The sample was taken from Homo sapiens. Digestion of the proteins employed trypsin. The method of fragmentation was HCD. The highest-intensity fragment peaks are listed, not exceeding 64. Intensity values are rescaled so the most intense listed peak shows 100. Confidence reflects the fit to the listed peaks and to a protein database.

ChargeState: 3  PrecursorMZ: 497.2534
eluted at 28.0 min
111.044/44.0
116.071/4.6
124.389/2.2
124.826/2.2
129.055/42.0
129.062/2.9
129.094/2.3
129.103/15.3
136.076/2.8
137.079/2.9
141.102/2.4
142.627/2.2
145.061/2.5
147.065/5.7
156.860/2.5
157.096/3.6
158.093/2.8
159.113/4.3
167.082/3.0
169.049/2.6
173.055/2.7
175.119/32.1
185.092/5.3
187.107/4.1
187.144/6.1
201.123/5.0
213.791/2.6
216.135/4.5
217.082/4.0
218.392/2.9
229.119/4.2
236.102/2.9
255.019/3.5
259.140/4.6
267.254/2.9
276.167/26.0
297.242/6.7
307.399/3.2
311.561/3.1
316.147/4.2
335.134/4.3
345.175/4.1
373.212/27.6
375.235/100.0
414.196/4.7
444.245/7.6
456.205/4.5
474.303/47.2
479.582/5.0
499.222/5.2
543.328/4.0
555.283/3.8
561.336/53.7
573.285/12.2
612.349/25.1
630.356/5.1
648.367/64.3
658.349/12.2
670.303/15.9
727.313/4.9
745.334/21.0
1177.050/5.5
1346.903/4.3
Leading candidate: KSEVEN(+0.98)GPSSVVTR, probability 0.99
PTMs: deamidation on N6; Precursor error: -2.4 ppm; Bonds covered: 11 of 13; Neutral mass: 1488.738 Da; Residues whose order the peaks leave open: K1-S2, N6-G7
Ions assigned: 145.061 -> internal-N(+0.98)G-CO, 157.096 -> internal-PS-CO, 158.093 -> y1-NH3, 159.113 -> internal-SV-CO, 167.082 -> internal-PS-H2O, 173.055 -> internal-N(+0.98)G, 175.119 -> y1, 185.092 -> internal-PS, 187.107 -> internal-SV, 201.123 -> internal-VT, 216.135 -> b2, 217.082 -> internal-SE, 229.119 -> internal-EV, 259.140 -> y2-NH3, 276.167 -> y2, 345.175 -> b3, 373.212 -> y7²⁺, 375.235 -> y3, 444.245 -> b4, 456.205 -> b9-H2O²⁺, 474.303 -> y4, 543.328 -> y5-H2O, 555.283 -> b5-H2O, 561.336 -> y5, 573.285 -> b5, 630.356 -> y6-H2O, 648.367 -> y6, 670.303 -> b6-H2O, 745.334 -> b7